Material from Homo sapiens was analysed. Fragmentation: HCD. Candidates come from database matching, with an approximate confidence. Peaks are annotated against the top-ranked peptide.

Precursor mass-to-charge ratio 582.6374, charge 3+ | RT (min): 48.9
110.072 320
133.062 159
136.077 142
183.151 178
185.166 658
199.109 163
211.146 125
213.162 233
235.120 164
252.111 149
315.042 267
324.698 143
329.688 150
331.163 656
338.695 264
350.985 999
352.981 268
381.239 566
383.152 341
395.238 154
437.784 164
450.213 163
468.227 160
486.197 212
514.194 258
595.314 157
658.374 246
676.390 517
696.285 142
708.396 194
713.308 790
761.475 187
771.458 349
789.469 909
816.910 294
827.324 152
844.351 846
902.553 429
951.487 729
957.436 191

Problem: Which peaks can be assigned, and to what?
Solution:
ion	m/z
immonium H	110.072
y1	133.062
a2	183.151
int PT	199.109
b2	211.146
int HP	235.120
int NH	252.111
b7-H2O^2	329.688
y3	331.163
b7^2	338.695
int MNH	383.152
b8^2	395.238
y4-H2O	450.213
y4	468.227
int MMNH	514.194
b7-H2O	658.374
b7	676.390
y6-NH3	696.285
y6	713.308
a8	761.475
b8-H2O	771.458
b8	789.469
y15^2	816.910
y7-NH3	827.324
y7	844.351
b9	902.553
y8	957.436

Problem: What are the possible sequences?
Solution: {"LPLAHGSLLMMNHPTN": 0.99}

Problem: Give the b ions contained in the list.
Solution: b2, b7, b8 and b9.

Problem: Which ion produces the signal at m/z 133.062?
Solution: m/z 133.062 is labelled y1, which refers to the last residue (N), charge 1+.

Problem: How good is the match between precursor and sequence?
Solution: Calculated m/z: 582.6324; error: +8.6 ppm.